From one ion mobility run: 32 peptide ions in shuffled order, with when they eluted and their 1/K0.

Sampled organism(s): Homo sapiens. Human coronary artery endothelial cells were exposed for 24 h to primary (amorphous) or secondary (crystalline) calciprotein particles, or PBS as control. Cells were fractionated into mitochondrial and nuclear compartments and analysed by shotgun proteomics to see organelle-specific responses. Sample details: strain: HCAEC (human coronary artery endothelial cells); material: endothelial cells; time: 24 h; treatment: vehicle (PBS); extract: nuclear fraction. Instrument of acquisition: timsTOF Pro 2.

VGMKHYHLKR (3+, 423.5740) RT 7.3 min; 1/K0 = 0.771
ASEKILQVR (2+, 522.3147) RT 11.8 min; 1/K0 = 0.878
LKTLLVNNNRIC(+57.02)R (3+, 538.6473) RT 15.1 min; 1/K0 = 0.835
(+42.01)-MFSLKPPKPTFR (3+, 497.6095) RT 36.7 min; 1/K0 = 0.840
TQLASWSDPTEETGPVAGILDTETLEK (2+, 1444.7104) RT 47.9 min; 1/K0 = 1.379
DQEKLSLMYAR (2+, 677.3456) RT 22.4 min; 1/K0 = 0.965
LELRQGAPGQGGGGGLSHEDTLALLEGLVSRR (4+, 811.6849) RT 43.8 min; 1/K0 = 1.069
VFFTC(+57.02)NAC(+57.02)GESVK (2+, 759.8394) RT 22.8 min; 1/K0 = 1.017
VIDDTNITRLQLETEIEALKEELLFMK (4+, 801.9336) RT 52.3 min; 1/K0 = 1.006
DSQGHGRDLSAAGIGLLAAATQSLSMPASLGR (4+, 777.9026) RT 50.8 min; 1/K0 = 1.053
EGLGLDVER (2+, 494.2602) RT 22.5 min; 1/K0 = 0.847
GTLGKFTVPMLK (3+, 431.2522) RT 33.7 min; 1/K0 = 0.741
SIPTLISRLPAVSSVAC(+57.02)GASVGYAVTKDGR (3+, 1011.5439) RT 44.0 min; 1/K0 = 1.227
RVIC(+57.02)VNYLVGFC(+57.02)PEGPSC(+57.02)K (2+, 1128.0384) RT 37.2 min; 1/K0 = 1.212
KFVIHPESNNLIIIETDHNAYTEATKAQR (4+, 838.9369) RT 30.7 min; 1/K0 = 1.028
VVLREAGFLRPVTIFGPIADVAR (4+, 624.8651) RT 47.2 min; 1/K0 = 0.928
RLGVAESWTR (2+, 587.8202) RT 16.1 min; 1/K0 = 0.902
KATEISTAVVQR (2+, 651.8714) RT 12.3 min; 1/K0 = 0.950
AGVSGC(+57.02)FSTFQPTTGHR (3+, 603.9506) RT 21.7 min; 1/K0 = 0.847
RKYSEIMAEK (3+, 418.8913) RT 8.6 min; 1/K0 = 0.768
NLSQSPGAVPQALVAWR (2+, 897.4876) RT 40.1 min; 1/K0 = 1.102
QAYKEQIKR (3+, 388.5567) RT 7.2 min; 1/K0 = 0.726
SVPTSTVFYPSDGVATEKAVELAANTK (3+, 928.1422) RT 39.3 min; 1/K0 = 1.038
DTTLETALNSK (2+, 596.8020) RT 22.0 min; 1/K0 = 0.904
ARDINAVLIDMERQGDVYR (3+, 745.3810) RT 35.1 min; 1/K0 = 0.992
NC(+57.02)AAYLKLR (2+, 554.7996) RT 15.2 min; 1/K0 = 0.936
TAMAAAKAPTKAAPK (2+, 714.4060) RT 8.1 min; 1/K0 = 1.035
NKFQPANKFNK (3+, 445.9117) RT 8.3 min; 1/K0 = 0.767
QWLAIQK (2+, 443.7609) RT 22.7 min; 1/K0 = 0.818
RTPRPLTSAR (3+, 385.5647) RT 7.4 min; 1/K0 = 0.795
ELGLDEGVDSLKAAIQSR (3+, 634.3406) RT 40.8 min; 1/K0 = 0.932
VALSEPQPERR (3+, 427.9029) RT 11.0 min; 1/K0 = 0.758